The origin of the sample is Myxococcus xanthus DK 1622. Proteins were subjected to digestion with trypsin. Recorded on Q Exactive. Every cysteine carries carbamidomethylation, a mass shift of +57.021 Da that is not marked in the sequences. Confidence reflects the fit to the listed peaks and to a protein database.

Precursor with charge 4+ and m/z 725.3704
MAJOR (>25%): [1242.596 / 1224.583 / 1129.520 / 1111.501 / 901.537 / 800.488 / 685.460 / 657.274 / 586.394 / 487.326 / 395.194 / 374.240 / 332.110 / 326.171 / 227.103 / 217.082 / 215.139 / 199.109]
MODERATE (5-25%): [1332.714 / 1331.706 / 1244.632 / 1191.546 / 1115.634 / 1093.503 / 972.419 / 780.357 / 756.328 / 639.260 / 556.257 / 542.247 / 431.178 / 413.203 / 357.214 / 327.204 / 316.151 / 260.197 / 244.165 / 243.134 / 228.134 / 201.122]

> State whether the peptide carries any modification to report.
No.

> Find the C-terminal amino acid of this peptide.
Lysine, written K.

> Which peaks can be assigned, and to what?
260.197: y2+ +LK, 374.240: y3+ +N, 487.326: y4+ +L, 244.165: y4++, 586.394: y5+ +V, 685.460: y6+ +V, 800.488: y7+ +D, 901.537: y8+ +T, 1115.634: y10+ +DV, 1331.706: y12+ +SE, 243.134: b2+ +IE, 780.357: b7+, 1129.520: b10+ +FTT, 1242.596: b11+ +I, 357.214: y3-NH3+, 1111.501: b10-H2O+, 556.257: b10-H2O++, 1224.583: b11-H2O+, 215.139: a2+, 199.109: int(PE-CO), 201.122: int(VT), 217.082: int(SE), 227.103: int(PE), 228.134: int(LN), 316.151: int(EVS), 326.171: int(PEV), 327.204: int(VLN), 332.110: int(SED), 413.203: int(PEVS), 431.178: int(VSED), 542.247: int(PEVSE), 657.274: int(PEVSED)

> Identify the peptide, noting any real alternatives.
#1 IEGVDHEFTTIPEVSEDVTDVVLNLK (prob. 99%)

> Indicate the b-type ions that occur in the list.
b2, b7, b10 and b11.

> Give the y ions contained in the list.
y2, y3, y4, y5, y6, y7, y8, y10 and y12.

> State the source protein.
DNA-directed RNA polymerase subunit alpha (rpoA, Q1D748), residues 68 to 93.